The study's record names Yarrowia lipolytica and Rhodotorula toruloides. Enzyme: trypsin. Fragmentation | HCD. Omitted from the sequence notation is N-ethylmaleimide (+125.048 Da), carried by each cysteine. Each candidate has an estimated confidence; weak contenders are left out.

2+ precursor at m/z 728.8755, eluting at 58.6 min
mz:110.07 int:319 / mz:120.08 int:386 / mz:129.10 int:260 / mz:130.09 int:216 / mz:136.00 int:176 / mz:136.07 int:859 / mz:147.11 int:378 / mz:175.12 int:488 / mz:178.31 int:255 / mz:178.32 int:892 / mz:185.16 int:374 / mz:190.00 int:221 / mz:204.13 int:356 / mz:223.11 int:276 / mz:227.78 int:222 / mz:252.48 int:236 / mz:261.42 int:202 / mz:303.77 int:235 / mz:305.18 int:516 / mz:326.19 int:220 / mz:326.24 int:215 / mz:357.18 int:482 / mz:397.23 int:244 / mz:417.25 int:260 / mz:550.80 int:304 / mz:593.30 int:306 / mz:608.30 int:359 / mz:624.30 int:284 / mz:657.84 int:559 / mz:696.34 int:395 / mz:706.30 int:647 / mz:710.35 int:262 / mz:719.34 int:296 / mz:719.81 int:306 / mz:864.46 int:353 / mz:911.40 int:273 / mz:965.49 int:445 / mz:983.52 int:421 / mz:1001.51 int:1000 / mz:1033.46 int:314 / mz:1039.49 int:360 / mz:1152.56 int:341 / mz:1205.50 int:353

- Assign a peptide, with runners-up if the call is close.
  {"AAVDVHMSDLITGK": "near certain"}

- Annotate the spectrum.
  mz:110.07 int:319 H immonium / mz:120.08 int:386 ? / mz:129.10 int:260 y1-H2O / mz:130.09 int:216 y1-NH3 / mz:136.00 int:176 ? / mz:136.07 int:859 ? / mz:147.11 int:378 y1 / mz:175.12 int:488 ? / mz:178.31 int:255 ? / mz:178.32 int:892 ? / mz:185.16 int:374 ? / mz:190.00 int:221 ? / mz:204.13 int:356 y2 / mz:223.11 int:276 ? / mz:227.78 int:222 ? / mz:252.48 int:236 ? / mz:261.42 int:202 ? / mz:303.77 int:235 ? / mz:305.18 int:516 y3 / mz:326.19 int:220 ? / mz:326.24 int:215 ? / mz:357.18 int:482 b4 / mz:397.23 int:244 ? / mz:417.25 int:260 ? / mz:550.80 int:304 y10++ / mz:593.30 int:306 b6 / mz:608.30 int:359 y11++ / mz:624.30 int:284 ? / mz:657.84 int:559 y12++ / mz:696.34 int:395 ? / mz:706.30 int:647 ? / mz:710.35 int:262 ? / mz:719.34 int:296 ? / mz:719.81 int:306 ? / mz:864.46 int:353 y8 / mz:911.40 int:273 ? / mz:965.49 int:445 ? / mz:983.52 int:421 y9-H2O / mz:1001.51 int:1000 y9 / mz:1033.46 int:314 ? / mz:1039.49 int:360 b10 / mz:1152.56 int:341 b11 / mz:1205.50 int:353 ?

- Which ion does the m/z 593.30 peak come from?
  Ion: b6. m/z: 593.30. Corresponds to the first 6 residues (AAVDVH), charge 1+.